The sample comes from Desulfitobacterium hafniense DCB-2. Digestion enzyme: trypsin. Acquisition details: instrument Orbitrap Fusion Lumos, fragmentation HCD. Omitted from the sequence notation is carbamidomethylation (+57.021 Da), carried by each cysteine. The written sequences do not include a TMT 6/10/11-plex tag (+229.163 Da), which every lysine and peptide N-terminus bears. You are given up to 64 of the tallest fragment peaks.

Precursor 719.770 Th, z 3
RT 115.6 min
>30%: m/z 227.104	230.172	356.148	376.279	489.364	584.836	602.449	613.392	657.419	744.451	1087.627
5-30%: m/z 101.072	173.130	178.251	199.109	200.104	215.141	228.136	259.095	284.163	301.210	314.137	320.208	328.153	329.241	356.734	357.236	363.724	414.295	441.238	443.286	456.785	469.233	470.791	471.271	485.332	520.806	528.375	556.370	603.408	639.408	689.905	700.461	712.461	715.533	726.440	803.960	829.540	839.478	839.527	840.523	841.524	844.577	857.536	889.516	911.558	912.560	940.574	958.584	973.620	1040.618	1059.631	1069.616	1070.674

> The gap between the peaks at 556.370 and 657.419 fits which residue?
Difference 101.049, in line with threonine (T) (residue mass 101.048).

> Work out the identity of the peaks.
* 376.279 = y1 +K
* 489.364 = y2 +L
* 602.449 = y3 +I
* 715.533 = y4 +I
* 844.577 = y5 +E
* 973.620 = y6 +E
* 1070.674 = y7 +P
* 329.241 = b1 +V
* 443.286 = b2 +N
* 556.370 = b3 +L
* 657.419 = b4 +T
* 744.451 = b5 +S
* 857.536 = b6 +I
* 958.584 = b7 +T
* 1087.627 = b8 +E
* 639.408 = b4-H2O
* 726.440 = b5-H2O
* 839.527 = b6-H2O
* 940.574 = b7-H2O
* 1069.616 = b8-H2O
* 528.375 = a3
* 829.540 = a6
* 1059.631 = a8
* 199.109 = EP-CO internal
* 215.141 = LT internal
* 227.104 = EP internal
* 228.136 = NL internal
* 259.095 = EE internal
* 328.153 = TEP internal
* 356.148 = EPE internal
* 441.238 = ITEP internal
* 469.233 = PEEI internal
* 230.172 = intact tag

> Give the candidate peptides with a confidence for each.
VNLTSITEPEEIILK (firm)

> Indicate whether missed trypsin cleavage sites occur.
No, none.

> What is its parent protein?
Ribosomal RNA small subunit methyltransferase G (rsmG, Q24MA0), residues 43 to 57.

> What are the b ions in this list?
b1, b2, b3, b4, b5, b6, b7 and b8.

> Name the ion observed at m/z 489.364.
At m/z 489.364: y2, corresponding to the last 2 residues (LK), charge 1+.